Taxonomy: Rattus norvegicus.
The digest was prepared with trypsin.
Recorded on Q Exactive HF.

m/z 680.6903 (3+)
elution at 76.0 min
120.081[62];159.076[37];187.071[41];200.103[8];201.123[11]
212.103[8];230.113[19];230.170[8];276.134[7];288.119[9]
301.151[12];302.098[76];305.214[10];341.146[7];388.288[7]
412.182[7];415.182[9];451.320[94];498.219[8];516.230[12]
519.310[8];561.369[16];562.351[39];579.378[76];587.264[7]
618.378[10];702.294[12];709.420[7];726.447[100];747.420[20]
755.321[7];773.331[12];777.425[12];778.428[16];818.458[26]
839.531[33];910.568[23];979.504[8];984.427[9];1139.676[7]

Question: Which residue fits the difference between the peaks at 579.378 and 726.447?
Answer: A gap of 147.069 fits phenylalanine (F), residue mass 147.068.

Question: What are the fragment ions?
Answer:
- y1, 451.320
- y2, 579.378
- y3, 726.447
- y4, 839.531
- y5, 910.568
- y7, 1139.676
- b2, 187.071
- b3, 302.098
- b4, 415.182
- b5, 516.230
- b7, 702.294
- b8, 773.331
- y2-H2O, 561.369
- y2-NH3, 562.351
- y3-NH3, 709.420
- b5-H2O, 498.219
- b8-H2O, 755.321
- b10-H2O, 984.427
- a2, 159.076
- int AQ, 200.103
- int QT-H2O, 212.103
- int QT, 230.113
- int FQ, 276.134
- int TDA, 288.119
- int AQT, 301.151
- Imm-F, 120.081
- whole tag, 305.214

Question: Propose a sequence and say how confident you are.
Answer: DADLTDAAQTQALFQK[TMTpro]
Probability correct: 99%
Other contenders: none in contention

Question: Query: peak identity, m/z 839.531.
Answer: m/z 839.531 represents y4, namely the last 4 residues (LFQK), charge 1+.

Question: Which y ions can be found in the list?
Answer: y1, y2, y3, y4, y5 and y7.